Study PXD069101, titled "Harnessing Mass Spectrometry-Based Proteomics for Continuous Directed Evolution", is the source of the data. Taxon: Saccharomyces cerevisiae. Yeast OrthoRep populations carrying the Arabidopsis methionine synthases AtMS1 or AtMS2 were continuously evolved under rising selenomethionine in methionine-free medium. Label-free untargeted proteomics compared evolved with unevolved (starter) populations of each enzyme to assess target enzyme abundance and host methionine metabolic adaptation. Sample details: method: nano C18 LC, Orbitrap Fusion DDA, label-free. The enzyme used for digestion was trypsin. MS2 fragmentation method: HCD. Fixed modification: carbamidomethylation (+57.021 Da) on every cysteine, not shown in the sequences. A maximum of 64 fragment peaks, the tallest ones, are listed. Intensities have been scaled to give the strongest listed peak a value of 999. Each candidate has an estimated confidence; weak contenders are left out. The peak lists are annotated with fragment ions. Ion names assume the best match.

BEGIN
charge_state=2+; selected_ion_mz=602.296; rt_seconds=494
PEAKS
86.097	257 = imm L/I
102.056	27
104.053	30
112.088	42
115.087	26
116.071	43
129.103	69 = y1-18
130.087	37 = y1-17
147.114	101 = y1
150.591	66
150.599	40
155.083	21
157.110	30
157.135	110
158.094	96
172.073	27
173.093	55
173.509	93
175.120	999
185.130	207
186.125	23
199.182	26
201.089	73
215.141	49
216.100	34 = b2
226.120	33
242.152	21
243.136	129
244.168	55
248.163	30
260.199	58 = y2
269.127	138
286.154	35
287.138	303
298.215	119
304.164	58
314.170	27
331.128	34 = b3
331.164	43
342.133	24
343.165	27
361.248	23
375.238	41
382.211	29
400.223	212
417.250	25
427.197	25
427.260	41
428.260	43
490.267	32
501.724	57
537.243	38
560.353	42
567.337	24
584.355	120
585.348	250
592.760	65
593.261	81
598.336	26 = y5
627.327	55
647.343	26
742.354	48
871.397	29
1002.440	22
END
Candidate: TNDFQSNHLK [very likely, 90%]
PTMs: none
Formula: C51H78N16O18
Calculated mass: 1202.5680 Da
Share of listed intensity explained: 12%
Bond coverage: 5 of 9
Protein's organism: Saccharomyces cerevisiae
Residues whose order the peaks leave open: T1-N2, F4-Q5, S6-H8